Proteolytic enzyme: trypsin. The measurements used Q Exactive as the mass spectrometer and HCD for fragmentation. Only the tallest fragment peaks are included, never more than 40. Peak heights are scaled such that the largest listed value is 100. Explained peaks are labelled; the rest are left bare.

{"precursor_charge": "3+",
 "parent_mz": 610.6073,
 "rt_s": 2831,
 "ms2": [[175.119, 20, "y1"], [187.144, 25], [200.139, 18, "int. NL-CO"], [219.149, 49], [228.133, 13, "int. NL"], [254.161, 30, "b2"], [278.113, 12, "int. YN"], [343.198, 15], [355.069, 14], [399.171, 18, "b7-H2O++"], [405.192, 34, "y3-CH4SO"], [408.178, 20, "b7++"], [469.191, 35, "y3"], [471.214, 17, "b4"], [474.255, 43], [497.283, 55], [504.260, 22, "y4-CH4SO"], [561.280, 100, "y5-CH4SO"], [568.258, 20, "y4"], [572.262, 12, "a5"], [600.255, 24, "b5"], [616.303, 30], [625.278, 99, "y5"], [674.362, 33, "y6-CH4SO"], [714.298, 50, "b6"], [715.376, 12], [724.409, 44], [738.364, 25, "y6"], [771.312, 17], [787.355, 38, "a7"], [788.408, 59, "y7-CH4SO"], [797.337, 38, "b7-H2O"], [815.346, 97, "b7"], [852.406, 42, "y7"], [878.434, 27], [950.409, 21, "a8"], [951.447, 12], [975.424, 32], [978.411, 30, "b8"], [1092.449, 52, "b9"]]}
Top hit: RPGC[Carbamidomethyl]ENTYNLGVM[Oxidation]M[Oxidation]R
Estimated confidence: 99%
Next best: none in contention
PTMs: carbamidomethylation on C4, oxidation on M13 and oxidation on M14; Formula: C73H120N24O25S3; Monoisotopic mass: 1828.8019 Da; Precursor mass error: -1.0 ppm; Matched intensity: 72%; Bond coverage: 11 of 14; Residues whose order the peaks leave open: R1-P2, G3-C4